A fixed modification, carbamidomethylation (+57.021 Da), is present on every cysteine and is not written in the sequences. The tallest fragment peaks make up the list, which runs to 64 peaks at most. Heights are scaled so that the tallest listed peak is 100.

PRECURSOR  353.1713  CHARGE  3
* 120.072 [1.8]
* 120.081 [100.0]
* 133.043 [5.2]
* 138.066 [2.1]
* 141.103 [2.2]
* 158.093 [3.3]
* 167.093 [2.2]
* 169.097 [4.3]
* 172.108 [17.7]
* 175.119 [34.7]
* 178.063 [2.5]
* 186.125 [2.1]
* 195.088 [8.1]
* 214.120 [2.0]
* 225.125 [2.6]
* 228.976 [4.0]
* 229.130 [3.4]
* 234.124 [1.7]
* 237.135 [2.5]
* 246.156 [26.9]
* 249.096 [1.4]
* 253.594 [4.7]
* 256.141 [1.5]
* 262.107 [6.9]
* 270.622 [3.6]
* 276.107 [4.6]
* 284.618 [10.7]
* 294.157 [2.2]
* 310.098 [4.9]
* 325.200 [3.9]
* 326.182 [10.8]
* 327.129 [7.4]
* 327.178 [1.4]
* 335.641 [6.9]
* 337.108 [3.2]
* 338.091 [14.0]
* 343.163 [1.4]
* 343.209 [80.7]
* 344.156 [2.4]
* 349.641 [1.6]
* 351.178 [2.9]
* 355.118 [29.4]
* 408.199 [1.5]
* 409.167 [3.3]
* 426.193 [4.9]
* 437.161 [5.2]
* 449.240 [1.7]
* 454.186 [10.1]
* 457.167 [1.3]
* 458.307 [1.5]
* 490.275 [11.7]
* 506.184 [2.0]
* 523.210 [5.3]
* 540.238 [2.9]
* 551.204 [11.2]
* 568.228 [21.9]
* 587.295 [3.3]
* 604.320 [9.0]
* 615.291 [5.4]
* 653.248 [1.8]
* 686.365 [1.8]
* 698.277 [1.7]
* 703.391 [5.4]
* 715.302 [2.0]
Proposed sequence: CGHVNFPAR (prob. 99%)
Peak identities:
| m/z | ion |
|---|---|
| 120.081 | immonium F |
| 133.043 | a1 |
| 141.103 | PA-CO internal |
| 158.093 | y1-NH3 |
| 167.093 | GH-CO internal |
| 169.097 | PA internal |
| 172.108 | y3(2+) |
| 175.119 | y1 |
| 178.063 | b3(2+) |
| 186.125 | VN-CO internal |
| 195.088 | GH internal |
| 214.120 | VN internal |
| 229.130 | y2-NH3 |
| 237.135 | HV internal |
| 246.156 | y2 |
| 276.107 | b5-NH3(2+) |
| 284.618 | b5(2+) |
| 294.157 | GHV internal |
| 325.200 | y3-H2O |
| 326.182 | y3-NH3 |
| 337.108 | b3-H2O |
| 343.209 | y3 |
| 349.641 | b6-NH3(2+) |
| 351.178 | HVN internal |
| 355.118 | b3 |
| 408.199 | GHVN internal |
| 426.193 | a4 |
| 449.240 | y8(2+) |
| 454.186 | b4 |
| 490.275 | y4 |
| 540.238 | a5 |
| 551.204 | b5-NH3 |
| 568.228 | b5 |
| 587.295 | y5-NH3 |
| 604.320 | y5 |
| 686.365 | y6-NH3 |
| 698.277 | b6-NH3 |
| 703.391 | y6 |
| 715.302 | b6 |

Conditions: Sample details: organism: Metallosphaera javensis; material: whole cells; treatment: none (host monoculture). The peptides come from proteins digested with trypsin. How were the spectra acquired? On Orbitrap Exploris 480, using HCD.